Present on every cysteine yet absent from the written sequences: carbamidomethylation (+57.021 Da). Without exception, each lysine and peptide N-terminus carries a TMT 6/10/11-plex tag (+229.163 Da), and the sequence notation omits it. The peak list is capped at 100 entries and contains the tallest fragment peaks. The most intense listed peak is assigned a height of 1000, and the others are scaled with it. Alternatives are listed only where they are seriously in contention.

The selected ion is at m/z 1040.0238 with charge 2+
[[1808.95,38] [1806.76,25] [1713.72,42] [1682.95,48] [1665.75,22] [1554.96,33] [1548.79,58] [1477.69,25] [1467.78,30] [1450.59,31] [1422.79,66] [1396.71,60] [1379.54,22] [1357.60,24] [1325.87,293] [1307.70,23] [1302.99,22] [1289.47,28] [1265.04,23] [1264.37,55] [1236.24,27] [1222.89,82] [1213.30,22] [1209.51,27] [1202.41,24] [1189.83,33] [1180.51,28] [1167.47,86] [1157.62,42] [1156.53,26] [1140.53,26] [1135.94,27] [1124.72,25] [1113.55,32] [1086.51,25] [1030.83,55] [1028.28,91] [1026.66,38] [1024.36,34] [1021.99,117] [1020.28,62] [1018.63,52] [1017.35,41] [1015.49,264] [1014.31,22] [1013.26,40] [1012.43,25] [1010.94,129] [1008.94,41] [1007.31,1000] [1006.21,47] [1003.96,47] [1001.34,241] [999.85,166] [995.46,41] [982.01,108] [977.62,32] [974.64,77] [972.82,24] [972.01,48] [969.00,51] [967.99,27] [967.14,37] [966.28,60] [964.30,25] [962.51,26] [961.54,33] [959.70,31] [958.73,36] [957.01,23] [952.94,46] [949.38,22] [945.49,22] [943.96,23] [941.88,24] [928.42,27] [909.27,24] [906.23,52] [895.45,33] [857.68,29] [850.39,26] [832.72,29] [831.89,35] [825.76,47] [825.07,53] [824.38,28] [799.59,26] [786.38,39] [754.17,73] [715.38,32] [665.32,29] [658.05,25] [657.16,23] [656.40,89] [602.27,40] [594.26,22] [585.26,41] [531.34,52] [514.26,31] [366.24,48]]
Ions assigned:
y_5 531.34
y_6 602.27
y_7 715.38
y_8 786.38
y_9 857.68
y_10 928.42
y_11 999.85
y_12 1086.51
y_13 1157.62
y_15 1325.87
y_16 1396.71
y_17 1467.78
y_18 1554.96
y_20 1682.95
b_12 1222.89
b_15 1477.69
b_16 1548.79
y_15-H2O 1307.70
b_4-H2O 594.26
b_5-H2O 665.32
b_6-H3PO4 656.40
b_8-H3PO4 824.38
b_9-H3PO4 895.45
b_12-H3PO4 1124.72
Rank 1: S[Phospho]GASAAPAASAAAALAPSATR
Conf.: 0.95
Also possible: none found
Mods: phosphorylation on S1 | Formula: C81[13C]4H145N25[15N]O32P | Monoisotopic mass: 2078.0360 Da | Precursor error: -1.4 ppm | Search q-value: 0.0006 | Protein's organism: Homo sapiens | Measured neutral mass: 2078.033 Da | Order not fixed by the main ion series: G2-A3, P7-A8, P17-R21

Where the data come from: In terms of species, the sample is from Homo sapiens. The sample: strain: HEK293T; material: cells; extract: phosphopeptide enrichment (Fe-NTA); fraction: 6. Enzyme used for proteolysis: trypsin. Recorded with CID fragmentation (instrument: Orbitrap Fusion Lumos). Low-resolution MS/MS; allow 0.5 m/z on fragment masses.